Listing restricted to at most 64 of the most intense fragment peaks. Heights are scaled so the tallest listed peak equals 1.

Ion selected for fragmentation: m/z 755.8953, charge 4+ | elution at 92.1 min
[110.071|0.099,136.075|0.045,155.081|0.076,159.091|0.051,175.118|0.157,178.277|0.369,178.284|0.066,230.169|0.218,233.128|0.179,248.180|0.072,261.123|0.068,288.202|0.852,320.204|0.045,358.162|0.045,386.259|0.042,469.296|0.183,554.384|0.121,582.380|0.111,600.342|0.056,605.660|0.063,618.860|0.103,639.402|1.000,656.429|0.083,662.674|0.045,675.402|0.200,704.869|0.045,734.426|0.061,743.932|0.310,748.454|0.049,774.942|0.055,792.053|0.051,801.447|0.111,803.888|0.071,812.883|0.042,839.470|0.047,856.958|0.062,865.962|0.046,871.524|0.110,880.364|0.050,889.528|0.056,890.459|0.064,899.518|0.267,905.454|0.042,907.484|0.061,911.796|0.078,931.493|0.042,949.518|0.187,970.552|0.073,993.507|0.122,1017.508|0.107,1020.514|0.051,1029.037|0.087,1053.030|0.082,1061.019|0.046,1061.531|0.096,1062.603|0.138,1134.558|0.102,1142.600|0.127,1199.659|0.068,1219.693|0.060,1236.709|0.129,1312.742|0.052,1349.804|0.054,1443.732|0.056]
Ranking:
#1 QK[+229.1629]LGPYAGDMEDHLSFLEK[+229.1629]DLR, 0.90
Modifications: a TMT 6/10/11-plex tag on K2 and a TMT 6/10/11-plex tag on K19 | Calculated monoisotopic mass: 3019.5843 Da | Precursor error: -10.6 ppm | Explained intensity: 68% | Bonds covered: 13 of 21 | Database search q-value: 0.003 | From protein: Apolipoprotein A-IV (APOA4, E2RE76) | Order not shown by the fragments: Q1-G4, G8-D9, S15-L17, E18-D20
Ions assigned: imm H 110.071 | imm Y 136.075 | internal GP 155.081 | y1+ 175.118 | whole tag 230.169 | internal PY-CO 233.128 | internal PY 261.123 | y2+ 288.202 | b4-NH3++ 320.204 | b2-NH3+ 469.296 | b3-NH3+ 582.380 | y8++ 618.860 | b4-NH3+ 639.402 | b4+ 656.429 | y9++ 675.402 | y10++ 743.932 | y11++ 801.447 | y12-H2O++ 856.958 | y12++ 865.962 | y5-H2O+ 871.524 | y5+ 889.528 | b6-NH3+ 899.518 | b20+++ 911.796 | y13++ 931.493 | b7-NH3+ 970.552 | y15++ 1017.508 | y16++ 1053.030 | y17++ 1134.558 | b9-NH3+ 1142.600 | y8-NH3+ 1219.693 | y8+ 1236.709 | y9+ 1349.804

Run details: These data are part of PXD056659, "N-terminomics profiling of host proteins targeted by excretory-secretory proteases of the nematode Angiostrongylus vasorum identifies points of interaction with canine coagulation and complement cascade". The study's record names Canis lupus familiaris and Angiostrongylus vasorum. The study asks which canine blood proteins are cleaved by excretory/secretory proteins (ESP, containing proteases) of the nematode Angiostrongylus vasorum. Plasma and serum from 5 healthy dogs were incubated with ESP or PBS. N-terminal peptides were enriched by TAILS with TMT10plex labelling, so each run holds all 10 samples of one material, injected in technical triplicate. Sample details: material: plasma (citrate); health: healthy; tmt channels: Angiostrongylus vasorum ESP-treated and PBS control, 5 dogs each; extract: post-polymer N-terminal peptides (TAILS). The proteins had been digested by trypsin. MS instrument: Orbitrap Fusion Lumos | fragmentation: HCD.